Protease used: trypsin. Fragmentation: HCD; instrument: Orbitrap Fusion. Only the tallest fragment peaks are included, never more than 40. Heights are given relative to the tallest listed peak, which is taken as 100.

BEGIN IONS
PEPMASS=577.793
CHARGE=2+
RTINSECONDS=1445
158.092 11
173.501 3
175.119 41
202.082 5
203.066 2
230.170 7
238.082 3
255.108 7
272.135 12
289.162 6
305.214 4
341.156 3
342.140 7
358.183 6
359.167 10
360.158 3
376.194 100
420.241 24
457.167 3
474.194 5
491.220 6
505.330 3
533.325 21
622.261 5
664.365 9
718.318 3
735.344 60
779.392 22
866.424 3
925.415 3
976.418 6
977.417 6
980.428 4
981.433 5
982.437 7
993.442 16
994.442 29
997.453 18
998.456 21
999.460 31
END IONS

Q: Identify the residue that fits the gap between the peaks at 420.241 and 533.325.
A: Difference 113.084, in line with leucine or isoleucine (L/I) (residue mass 113.084).

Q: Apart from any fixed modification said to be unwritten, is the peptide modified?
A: Yes (a TMTpro tag on the N-terminus).

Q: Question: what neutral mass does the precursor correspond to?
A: 1153.571 Da, i.e. (m/z − 1.00728) × 2.

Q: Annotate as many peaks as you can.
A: 175.119 y1+, 289.162 y2+, 376.194 y3+, 491.220 y4+, 622.261 y5+, 735.344 y6+, 420.241 b1+, 533.325 b2+, 664.365 b3+, 779.392 b4+, 866.424 b5+, 158.092 y1-NH3+, 272.135 y2-NH3+, 358.183 y3-H2O+, 359.167 y3-NH3+, 474.194 y4-NH3+, 718.318 y6-NH3+, 505.330 a2+, 202.082 internal SN, 203.066 internal DS, 360.158 internal LMD, 305.214 whole tag

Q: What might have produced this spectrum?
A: [TMTpro]-DLMDSNR
Estimated confidence: firm, 99%

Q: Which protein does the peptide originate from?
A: Ras-specific guanine nucleotide-releasing factor 1 (Rasgrf1, P28818), residues 862 to 868.

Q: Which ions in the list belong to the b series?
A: b1, b2, b3, b4 and b5.